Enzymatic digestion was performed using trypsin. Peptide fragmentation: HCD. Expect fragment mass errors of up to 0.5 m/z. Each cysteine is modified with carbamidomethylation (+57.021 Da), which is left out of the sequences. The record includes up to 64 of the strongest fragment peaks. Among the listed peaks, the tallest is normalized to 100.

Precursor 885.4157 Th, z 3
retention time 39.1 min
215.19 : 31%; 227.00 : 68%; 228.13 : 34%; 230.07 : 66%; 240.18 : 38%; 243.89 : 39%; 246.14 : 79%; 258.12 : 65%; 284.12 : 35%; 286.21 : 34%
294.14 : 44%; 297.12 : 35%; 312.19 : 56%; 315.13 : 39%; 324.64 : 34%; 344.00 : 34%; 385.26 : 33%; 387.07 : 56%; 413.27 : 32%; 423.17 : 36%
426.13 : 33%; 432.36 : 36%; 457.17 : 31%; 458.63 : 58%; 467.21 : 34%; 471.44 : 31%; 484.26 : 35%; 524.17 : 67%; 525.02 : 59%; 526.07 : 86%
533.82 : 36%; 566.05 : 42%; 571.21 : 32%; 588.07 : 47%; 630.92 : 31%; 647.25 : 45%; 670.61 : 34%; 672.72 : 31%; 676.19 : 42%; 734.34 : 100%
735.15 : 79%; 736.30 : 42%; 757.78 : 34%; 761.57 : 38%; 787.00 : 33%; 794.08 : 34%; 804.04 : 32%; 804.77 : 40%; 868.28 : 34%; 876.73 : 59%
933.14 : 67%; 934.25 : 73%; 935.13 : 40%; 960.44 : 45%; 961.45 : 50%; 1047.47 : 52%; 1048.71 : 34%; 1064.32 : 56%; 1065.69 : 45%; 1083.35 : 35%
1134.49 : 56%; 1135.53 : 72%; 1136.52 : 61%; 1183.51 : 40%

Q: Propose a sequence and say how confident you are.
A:
1. RDDSTTQEMTQNISSPEPITFEK: very high, 99%

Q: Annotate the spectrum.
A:
- 387.07: b(3)
- 423.17: y(3)
- 467.21: b(8)²⁺
- 524.17: y(4)
- 647.25: b(11)²⁺
- 676.19: b(6)
- 734.34: y(6)
- 804.77: b(14)²⁺
- 960.44: y(8)
- 1047.47: y(9)
- 1064.32: b(9)
- 1134.49: y(10)

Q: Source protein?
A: Uncharacterized protein YgaN (ygaN, P97028), residues 117 to 139.

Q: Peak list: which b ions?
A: b3, b6, b8, b9, b11 and b14.